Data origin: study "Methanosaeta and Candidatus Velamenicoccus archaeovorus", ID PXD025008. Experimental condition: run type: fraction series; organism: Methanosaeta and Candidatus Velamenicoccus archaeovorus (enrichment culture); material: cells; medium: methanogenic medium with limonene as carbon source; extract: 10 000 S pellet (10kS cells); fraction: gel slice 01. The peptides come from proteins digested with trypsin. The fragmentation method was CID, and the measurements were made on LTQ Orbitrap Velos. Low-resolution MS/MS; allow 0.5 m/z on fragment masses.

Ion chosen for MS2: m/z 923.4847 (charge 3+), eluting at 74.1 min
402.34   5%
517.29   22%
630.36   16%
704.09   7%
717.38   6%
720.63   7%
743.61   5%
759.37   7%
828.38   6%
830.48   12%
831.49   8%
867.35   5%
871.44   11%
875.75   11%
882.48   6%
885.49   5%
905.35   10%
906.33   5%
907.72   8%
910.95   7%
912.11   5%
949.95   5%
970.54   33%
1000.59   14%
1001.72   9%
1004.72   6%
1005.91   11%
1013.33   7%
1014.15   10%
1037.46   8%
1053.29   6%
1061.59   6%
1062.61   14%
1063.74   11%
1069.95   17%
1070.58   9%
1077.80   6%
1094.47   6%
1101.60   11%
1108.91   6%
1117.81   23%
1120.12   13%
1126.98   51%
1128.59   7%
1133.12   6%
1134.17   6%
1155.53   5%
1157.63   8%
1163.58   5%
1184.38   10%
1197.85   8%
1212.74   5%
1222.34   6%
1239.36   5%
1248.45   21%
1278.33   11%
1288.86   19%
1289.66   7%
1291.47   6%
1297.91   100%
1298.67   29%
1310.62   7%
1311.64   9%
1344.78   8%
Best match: NVETGLSVKEGDDPLTIEQILDQVR, 98%
Modified residues: none | Molecular formula: C118H198N32O44 | Explained intensity: 44% | Precursor neutral mass: 2767.432 Da | Stretches of unproven order: N1-V2, E3-D13, P14-I17
Assigned peaks: 1297.91: b24²⁺, 1126.98: b21²⁺, 1117.81: b21-H2O²⁺, 517.29: y4, 1248.45: b23²⁺, 1288.86: b24-H2O²⁺, 630.36: y5, 1000.59: y8, 1278.33: y23²⁺, 871.44: y7, 1184.38: b22²⁺, 1001.72: y8 iso1, 1344.78: b13, 402.34: y3, 743.61: y6